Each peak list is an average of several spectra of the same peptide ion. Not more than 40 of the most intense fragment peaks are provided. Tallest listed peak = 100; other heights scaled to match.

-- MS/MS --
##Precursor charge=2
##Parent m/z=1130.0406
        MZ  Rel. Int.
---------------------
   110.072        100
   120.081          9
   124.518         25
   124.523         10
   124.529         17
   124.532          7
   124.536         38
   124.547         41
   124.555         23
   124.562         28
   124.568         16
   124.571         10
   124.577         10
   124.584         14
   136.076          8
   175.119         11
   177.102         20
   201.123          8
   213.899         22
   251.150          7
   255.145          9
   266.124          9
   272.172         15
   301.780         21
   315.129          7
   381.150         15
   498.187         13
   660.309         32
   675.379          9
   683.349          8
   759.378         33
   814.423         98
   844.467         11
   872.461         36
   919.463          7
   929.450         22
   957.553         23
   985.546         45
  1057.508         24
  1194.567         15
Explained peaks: 110.072 imm. H, 120.081 imm. F, 175.119 y1, 255.145 y2-17, 272.172 y2, 660.309 b6, 759.378 b7, 814.423 y7, 844.467 a8, 872.461 b8, 929.450 y8, 957.553 a9, 985.546 b9, 1057.508 y9
Best hit: RFPGSDVIIH(+79.97)QDPC(+57.02)SVVPR (0.99)
Modified residues: phosphorylation on H10 and carbamidomethylation on C14
Molecular formula: C95H152N29O31PS
Calculated monoisotopic mass: 2258.0667 Da
Matched intensity: 54%
Cleavages seen: 9 of 18
Protein: Cation-efflux pump FieF (fieF, P69380)
Protein's organism: Escherichia coli

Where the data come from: The sample was sourced from Escherichia coli. For these spectra the fragmentation method was HCD.